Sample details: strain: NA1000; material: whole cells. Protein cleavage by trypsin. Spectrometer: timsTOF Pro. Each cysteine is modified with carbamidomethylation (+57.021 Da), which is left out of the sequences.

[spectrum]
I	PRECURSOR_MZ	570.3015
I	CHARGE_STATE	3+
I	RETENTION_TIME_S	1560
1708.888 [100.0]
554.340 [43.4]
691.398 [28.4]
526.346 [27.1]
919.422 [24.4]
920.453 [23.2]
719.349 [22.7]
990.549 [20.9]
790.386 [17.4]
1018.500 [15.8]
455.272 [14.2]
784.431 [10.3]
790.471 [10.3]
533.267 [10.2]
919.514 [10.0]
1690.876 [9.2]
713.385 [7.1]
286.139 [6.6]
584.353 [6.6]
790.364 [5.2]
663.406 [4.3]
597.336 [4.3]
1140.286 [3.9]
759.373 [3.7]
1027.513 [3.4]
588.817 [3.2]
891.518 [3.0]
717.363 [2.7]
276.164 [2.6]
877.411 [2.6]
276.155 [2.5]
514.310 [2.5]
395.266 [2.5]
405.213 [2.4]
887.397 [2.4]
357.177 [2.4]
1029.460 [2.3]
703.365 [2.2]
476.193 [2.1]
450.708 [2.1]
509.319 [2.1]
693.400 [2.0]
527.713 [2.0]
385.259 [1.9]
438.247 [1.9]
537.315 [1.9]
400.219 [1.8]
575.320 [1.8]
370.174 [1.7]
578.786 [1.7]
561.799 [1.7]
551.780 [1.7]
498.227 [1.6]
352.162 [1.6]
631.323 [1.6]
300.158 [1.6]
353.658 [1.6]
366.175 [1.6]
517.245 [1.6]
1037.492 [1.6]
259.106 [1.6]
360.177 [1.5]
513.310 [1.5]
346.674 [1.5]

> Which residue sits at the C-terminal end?
Residue: arginine (R).

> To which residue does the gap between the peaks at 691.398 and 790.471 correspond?
They sit 99.073 apart, and that matches valine (V) (residue mass 99.068).

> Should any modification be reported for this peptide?
No reportable modification.

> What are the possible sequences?
RIANVHVEAWQETR
Match confidence: almost certain
Alternatives: n/a

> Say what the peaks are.
y2 276.164, VEA internal 300.158, y5^2+ 360.177, HVE internal 366.175, y3 405.213, b4-NH3 438.247, b4 455.272, a5 526.346, y4 533.267, b5-NH3 537.315, b5 554.340, b10^2+ 588.817, a6 663.406, b6 691.398, b12^2+ 717.363, y5 719.349, b13-NH3^2+ 759.373, y6 790.386, b7 790.471, a8 891.518, y7 919.422, b8 919.514, b9 990.549, y8 1018.500, parent 1708.888
Probable second peptide in the scan: LGDAAEAQLPR/2 at m/z 570.81, with b3 286.139, b4 357.177, y3 385.259, y5 584.353, y7 784.431, y10 1027.513